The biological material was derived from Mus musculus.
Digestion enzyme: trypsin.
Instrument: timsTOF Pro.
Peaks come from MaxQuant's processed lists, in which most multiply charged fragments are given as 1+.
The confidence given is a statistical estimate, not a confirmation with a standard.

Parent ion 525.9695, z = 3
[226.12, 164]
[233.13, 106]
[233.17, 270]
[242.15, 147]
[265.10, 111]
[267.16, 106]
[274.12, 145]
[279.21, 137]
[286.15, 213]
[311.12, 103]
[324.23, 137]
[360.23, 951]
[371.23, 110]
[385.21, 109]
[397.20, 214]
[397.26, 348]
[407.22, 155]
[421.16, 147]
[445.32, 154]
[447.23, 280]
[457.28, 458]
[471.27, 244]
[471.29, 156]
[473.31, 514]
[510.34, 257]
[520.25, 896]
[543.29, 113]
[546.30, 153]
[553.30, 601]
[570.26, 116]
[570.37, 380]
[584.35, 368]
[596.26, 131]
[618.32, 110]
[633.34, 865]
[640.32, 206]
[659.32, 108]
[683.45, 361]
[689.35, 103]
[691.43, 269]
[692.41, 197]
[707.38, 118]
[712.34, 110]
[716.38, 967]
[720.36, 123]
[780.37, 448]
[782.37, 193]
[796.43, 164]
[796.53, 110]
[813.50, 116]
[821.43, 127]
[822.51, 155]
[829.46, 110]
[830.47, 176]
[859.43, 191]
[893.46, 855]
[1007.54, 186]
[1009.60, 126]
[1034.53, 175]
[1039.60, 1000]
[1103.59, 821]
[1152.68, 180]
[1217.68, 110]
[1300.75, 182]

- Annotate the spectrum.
  1039.60 (y_9-CH4SO); 716.38 (y_6-CH4SO); 360.23 (b_3); 520.25 (y_4); 633.34 (y_5); 893.46 (y_7); 1103.59 (y_9); 473.31 (b_4); 457.28 (internal VFIP); 780.37 (y_6); 570.37 (b_5); 584.35 (internal PLLM(+15.99)L); 683.45 (b_6); 447.23 (y_7²⁺); 471.27 (internal PLLM(+15.99)); 1152.68 (y_10-CH4SO); 421.16 (internal M(+15.99)LC(+57.02)); 324.23 (internal IPL); 796.53 (b_7); 829.46 (y_7-CH4SO)

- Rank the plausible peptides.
  IVFIPLLM(+15.99)LC(+57.02)NVK
Reliability: 0.99

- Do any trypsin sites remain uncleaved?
  No, none.